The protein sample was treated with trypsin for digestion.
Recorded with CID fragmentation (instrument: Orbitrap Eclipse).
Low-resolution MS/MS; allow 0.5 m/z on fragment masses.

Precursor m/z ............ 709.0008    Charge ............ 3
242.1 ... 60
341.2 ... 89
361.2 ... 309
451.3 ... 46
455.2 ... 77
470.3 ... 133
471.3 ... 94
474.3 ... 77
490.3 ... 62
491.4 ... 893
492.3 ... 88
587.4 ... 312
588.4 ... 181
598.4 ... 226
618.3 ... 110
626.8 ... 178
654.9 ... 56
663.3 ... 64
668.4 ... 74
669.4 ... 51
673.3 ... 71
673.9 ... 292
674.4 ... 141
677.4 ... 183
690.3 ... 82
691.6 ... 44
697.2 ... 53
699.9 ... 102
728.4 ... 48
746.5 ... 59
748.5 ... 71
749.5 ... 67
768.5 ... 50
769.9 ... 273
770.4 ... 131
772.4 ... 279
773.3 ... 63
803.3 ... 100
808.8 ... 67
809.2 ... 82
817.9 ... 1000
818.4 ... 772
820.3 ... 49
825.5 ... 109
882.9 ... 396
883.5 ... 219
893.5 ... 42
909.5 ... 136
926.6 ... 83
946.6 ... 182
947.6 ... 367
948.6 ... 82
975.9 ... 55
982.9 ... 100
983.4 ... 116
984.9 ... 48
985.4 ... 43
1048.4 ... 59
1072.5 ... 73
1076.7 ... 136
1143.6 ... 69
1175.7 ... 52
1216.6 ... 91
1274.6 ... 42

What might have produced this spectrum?
[TMTpro]-ADPGTFC[Carbamidomethyl]YHGQPEWR
Certainty: 99%

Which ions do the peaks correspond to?
y2	361.2
y3	490.3
y4	587.4
y6	772.4
y7	909.5
y8	1072.5
y10^2+	690.3
y13^2+	817.9
b2	491.4
b5	746.5
b6	893.5
b8	1216.6
b9^2+	677.4
b13^2+	882.9
b14^2+	975.9
b5-H2O	728.4
b9-H2O^2+	668.4
b2 M+1	492.3
y6 M+1	773.3